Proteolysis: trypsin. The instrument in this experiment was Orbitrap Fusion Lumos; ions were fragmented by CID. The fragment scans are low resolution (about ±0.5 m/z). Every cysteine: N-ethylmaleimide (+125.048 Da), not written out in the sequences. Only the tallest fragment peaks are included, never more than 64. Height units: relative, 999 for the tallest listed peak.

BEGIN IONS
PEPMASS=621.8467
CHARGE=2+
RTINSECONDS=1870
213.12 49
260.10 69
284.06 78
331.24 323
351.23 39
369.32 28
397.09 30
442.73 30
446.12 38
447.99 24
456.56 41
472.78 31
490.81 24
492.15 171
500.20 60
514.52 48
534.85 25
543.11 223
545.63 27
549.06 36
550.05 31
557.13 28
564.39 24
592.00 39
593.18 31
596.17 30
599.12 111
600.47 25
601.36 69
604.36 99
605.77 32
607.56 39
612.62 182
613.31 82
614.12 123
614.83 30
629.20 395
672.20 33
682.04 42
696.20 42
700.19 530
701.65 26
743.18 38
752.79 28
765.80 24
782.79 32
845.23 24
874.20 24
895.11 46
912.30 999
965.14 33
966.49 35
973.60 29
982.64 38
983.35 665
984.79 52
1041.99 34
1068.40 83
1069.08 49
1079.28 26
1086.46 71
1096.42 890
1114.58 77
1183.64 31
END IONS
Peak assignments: 260.10 y_2 +IK | 331.24 y_3 +A | 446.12 y_4 +D | 543.11 y_5 +P | 614.12 y_6 +A | 743.18 y_7 +E | 874.20 y_8 +M | 1086.46 y_10 +LV | 500.20 b_4 | 629.20 b_5 +E | 700.19 b_6 +A | 912.30 b_8 +PD | 983.35 b_9 +A | 492.15 b_9²⁺ | 1096.42 b_10 +I | 596.17 y_6-H2O | 1068.40 y_10-H2O | 612.62 precursor-H2O²⁺
Matches:
1. RLVMEAPDAIK | 99%
Modified residues: none
Intensity explained: 73%
Backbone bonds with an ion: 9 of 10